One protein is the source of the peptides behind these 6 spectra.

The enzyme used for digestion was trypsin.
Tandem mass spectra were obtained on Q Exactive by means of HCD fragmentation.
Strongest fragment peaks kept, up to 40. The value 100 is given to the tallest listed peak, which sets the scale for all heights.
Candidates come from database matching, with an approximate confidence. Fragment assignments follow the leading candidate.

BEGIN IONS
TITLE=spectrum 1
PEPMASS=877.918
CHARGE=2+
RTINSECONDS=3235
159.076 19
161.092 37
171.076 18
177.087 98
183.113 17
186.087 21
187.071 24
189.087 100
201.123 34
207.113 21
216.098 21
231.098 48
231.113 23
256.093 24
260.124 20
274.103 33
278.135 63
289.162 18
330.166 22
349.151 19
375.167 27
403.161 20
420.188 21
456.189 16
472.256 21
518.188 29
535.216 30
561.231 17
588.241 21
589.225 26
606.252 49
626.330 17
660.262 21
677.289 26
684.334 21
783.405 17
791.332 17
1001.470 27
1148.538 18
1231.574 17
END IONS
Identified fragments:
- 159.076: a2
- 161.092: internal TS-CO
- 171.076: internal TS-H2O
- 177.087: y2
- 183.113: internal VT-H2O
- 186.087: internal NA
- 187.071: b2
- 189.087: internal TS
- 201.123: internal VT
- 231.098: internal TE
- 256.093: b3-H2O
- 260.124: y3-H2O
- 274.103: b3
- 278.135: y3
- 330.166: internal TEV
- 349.151: internal SFN
- 403.161: b4-H2O
- 420.188: internal SFNA
- 518.188: b5-NH3
- 535.216: b5
- 588.241: b6-H2O
- 589.225: b6-NH3
- 606.252: b6
- 660.262: b7-NH3
- 677.289: b7
- 791.332: b9
- 1001.470: b11
- 1148.538: b12
- 1231.574: b13-H2O
Best hit: ADSFNAAGGPLFTEVTSA
How sure: 0.99
Next best: -

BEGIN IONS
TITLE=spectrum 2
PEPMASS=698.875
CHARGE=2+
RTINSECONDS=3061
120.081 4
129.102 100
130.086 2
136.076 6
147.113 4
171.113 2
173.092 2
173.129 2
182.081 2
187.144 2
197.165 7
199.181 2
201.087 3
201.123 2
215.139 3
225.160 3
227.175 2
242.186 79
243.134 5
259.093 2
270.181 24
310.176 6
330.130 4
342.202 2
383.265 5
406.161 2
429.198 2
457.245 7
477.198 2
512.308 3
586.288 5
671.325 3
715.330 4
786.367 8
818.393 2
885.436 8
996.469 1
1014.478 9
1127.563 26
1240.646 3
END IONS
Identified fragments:
- 120.081: immonium F
- 129.102: a1
- 130.086: y1-NH3
- 136.076: immonium Y
- 147.113: y1
- 171.113: internal VA
- 173.092: internal AE-CO
- 199.181: internal IL-CO
- 201.087: internal AE
- 215.139: internal LE-CO
- 227.175: internal IL
- 242.186: a2
- 243.134: internal LE
- 259.093: internal EE
- 270.181: b2
- 310.176: y2
- 330.130: internal AEE
- 342.202: internal LEV
- 383.265: b3
- 406.161: internal EEF
- 429.198: internal EVAE
- 457.245: y3
- 477.198: internal AEEF
- 512.308: b4
- 586.288: y4
- 715.330: y5
- 786.367: y6
- 885.436: y7
- 996.469: y8-H2O
- 1014.478: y8
- 1127.563: y9
- 1240.646: y10
Best hit: (+57.02)-VILEVAEEFYK
How sure: 0.85
Next best: other, probability 0.15

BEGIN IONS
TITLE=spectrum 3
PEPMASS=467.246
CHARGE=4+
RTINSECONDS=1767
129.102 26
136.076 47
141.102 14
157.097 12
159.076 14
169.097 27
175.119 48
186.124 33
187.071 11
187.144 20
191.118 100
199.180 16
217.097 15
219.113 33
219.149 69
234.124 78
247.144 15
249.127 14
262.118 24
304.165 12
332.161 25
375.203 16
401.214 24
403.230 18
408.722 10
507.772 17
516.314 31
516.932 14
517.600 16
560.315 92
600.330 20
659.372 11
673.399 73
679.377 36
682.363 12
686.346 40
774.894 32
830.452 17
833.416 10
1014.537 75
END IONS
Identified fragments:
- 129.102: internal VG-CO
- 136.076: immonium Y
- 157.097: internal VG
- 159.076: internal GE-CO
- 175.119: y1
- 187.071: internal GE
- 191.118: a2
- 219.113: b2
- 219.149: internal FV-CO
- 247.144: internal FV
- 304.165: internal FVG
- 375.203: b4
- 403.230: y3
- 408.722: y6^2
- 507.772: y8^2
- 516.314: y4
- 516.932: y12^3
- 600.330: y9^2
- 679.377: y5
- 774.894: y12^2
- 1014.537: y8
Best hit: AFVGEYK(+57.02)PTHYLLDR
How sure: 0.85
Next best: other, probability 0.15

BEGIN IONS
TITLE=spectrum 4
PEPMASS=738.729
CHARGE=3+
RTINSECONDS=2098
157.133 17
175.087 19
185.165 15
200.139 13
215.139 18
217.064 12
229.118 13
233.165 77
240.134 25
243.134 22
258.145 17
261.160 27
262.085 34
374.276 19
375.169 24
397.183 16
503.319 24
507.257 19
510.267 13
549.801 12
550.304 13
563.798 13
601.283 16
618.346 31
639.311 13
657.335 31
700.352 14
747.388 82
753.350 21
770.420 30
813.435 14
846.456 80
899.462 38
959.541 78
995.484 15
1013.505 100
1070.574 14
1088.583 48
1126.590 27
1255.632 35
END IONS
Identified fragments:
- 215.139: internal IT
- 229.118: internal VE
- 233.165: a2
- 240.134: internal EK-H2O
- 243.134: internal IE
- 258.145: internal EK
- 261.160: b2
- 374.276: y3
- 397.183: internal TSHA
- 503.319: y4
- 507.257: b9^2
- 563.798: b10^2
- 618.346: y5
- 657.335: b6
- 747.388: y6
- 770.420: b7
- 846.456: y7
- 899.462: b8
- 959.541: y8
- 1013.505: b9
- 1070.574: y9-H2O
- 1088.583: y9
- 1126.590: b10
- 1255.632: b11
Best hit: FITSHAIENIELVEDEKVK
How sure: 0.99
Next best: -

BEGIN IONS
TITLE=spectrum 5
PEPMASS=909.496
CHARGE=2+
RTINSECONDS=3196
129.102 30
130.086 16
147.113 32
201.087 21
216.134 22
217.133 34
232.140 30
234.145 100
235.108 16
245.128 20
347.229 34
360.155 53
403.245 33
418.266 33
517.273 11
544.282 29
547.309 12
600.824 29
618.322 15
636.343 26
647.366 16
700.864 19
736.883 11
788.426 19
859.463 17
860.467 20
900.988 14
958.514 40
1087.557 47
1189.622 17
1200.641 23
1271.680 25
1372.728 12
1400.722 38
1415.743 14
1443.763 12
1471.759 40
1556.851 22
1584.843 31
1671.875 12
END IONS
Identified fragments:
- 129.102: y1-H2O
- 130.086: y1-NH3
- 147.113: y1
- 201.087: internal AQ(+0.98)
- 216.134: y2-H2O
- 217.133: internal PF-CO
- 234.145: y2
- 245.128: internal PF
- 347.229: y3
- 403.245: b3
- 418.266: y4
- 544.282: b9^2
- 547.309: y5
- 600.824: b10^2
- 636.343: b11^2
- 647.366: b5
- 700.864: b12^2
- 860.467: y8
- 900.988: precursor-NH3^2
- 958.514: b8
- 1087.557: b9
- 1200.641: b10
- 1271.680: b11
- 1372.728: a12
- 1400.722: b12
- 1415.743: y13
- 1443.763: a13
- 1471.759: b13
- 1556.851: a14
- 1584.843: b14
- 1671.875: b15
Best hit: VFRPFPVDELAQ(+0.98)ALSK
How sure: 0.99
Next best: -

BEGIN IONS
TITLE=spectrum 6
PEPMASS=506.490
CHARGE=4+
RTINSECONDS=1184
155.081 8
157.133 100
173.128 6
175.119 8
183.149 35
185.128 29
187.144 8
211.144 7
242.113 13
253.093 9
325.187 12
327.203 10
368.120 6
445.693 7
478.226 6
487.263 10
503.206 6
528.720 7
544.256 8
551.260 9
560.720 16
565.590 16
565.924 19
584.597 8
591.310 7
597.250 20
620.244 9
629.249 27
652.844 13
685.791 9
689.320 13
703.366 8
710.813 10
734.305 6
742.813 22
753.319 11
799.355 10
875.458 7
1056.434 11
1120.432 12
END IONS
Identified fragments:
- 155.081: internal GP
- 157.133: a2
- 175.119: y1
- 183.149: internal PI-CO
- 185.128: b2
- 211.144: internal PI
- 242.113: internal SGP
- 253.093: internal HN(+0.98)
- 325.187: internal PIN
- 368.120: internal HN(+0.98)D
- 445.693: y8^2
- 487.263: y5-CH4SO
- 503.206: y9^2
- 528.720: y10-CH4SO^2
- 551.260: y5
- 560.720: y10^2
- 565.590: y15^3
- 565.924: y15^3 isotope
- 584.597: y16^3
- 597.250: y11-CH4SO^2
- 620.244: y11-H2O^2
- 629.249: y11^2
- 685.791: y12^2
- 689.320: y7-CH4SO
- 710.813: y13-CH4SO^2
- 734.305: y13-NH3^2
- 742.813: y13^2
- 753.319: y7
- 799.355: y14^2
- 1056.434: y10-CH4SO
- 1120.432: y10
Best hit: ALSGPINIHN(+0.98)DHSDTM(+15.99)GAR
How sure: 0.99
Next best: -

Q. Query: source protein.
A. Pyruvate flavodoxin/ferredoxin oxidoreductase domain protein (Cthe_2392, A3DI15, Acetivibrio thermocellus).

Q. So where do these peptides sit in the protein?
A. ALSGPINIHNDHSDTMGAR (110-128), FITSHAIENIELVEDEKVK (170-188), AFVGEYKPTHYLLDR (189-203), VILEVAEEFYK (235-245), VFRPFPVDELAQALSK (297-312), ADSFNAAGGPLFTEVTSA (322-339).

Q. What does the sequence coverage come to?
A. Out of 394 residues, 98; that is 25%.